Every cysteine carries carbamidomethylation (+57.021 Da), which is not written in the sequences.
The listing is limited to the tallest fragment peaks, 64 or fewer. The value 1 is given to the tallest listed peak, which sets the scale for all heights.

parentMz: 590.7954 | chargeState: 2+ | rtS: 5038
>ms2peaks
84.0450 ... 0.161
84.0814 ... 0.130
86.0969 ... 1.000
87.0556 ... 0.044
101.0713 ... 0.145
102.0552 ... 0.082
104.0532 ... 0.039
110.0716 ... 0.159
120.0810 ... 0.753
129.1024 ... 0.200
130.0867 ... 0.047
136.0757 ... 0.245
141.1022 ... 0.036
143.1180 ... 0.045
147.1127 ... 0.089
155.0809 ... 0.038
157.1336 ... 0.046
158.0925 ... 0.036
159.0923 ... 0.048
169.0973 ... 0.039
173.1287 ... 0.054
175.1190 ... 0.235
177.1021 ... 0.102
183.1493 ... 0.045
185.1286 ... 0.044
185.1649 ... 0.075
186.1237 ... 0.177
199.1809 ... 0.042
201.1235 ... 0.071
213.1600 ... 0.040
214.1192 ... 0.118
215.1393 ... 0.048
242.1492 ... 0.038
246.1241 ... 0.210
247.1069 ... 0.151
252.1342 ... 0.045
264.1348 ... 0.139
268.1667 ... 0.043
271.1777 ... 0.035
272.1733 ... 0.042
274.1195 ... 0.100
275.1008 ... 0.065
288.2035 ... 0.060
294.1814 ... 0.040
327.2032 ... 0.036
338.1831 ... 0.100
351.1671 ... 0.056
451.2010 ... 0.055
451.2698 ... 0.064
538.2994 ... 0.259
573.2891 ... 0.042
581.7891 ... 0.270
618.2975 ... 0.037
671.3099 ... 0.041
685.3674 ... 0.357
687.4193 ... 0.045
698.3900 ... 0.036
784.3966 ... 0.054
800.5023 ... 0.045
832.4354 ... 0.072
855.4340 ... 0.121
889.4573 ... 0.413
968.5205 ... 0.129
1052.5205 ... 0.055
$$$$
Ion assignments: 175.1190 [y1+]; 288.2035 [y2+]; 451.2698 [y3+]; 538.2994 [y4+]; 685.3674 [y5+]; 832.4354 [y6+]; 889.4573 [y7+]; 1052.5205 [y8+]; 158.0925 [y1-NH3+]; 271.1777 [y2-NH3+]; 274.1195 [b2-H2O+]; 275.1008 [b2-NH3+]; 101.0713 [a1+]; 264.1348 [a2+]; 581.7891 [precursor-H2O++]; 84.0450 [imm(Q-NH3)]; 86.0969 [imm(L/I)]; 120.0810 [imm(F)]; 136.0757 [imm(Y)]
Top hit: QYGFFSYLR
Certainty: 0.99
Chemical formula: C58H77N13O14
Matched intensity: 58%
Source protein: Structural maintenance of chromosomes protein 5 (SMC5, Q8IY18)
Species: Homo sapiens
Observed mass: 1179.576 Da

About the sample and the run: Sample: Homo sapiens. Conditions of this sample: material: cells; extract: anti-Flag immunoprecipitation. The proteins were cleaved with trypsin. Instrument = Q Exactive HF; fragmentation = HCD.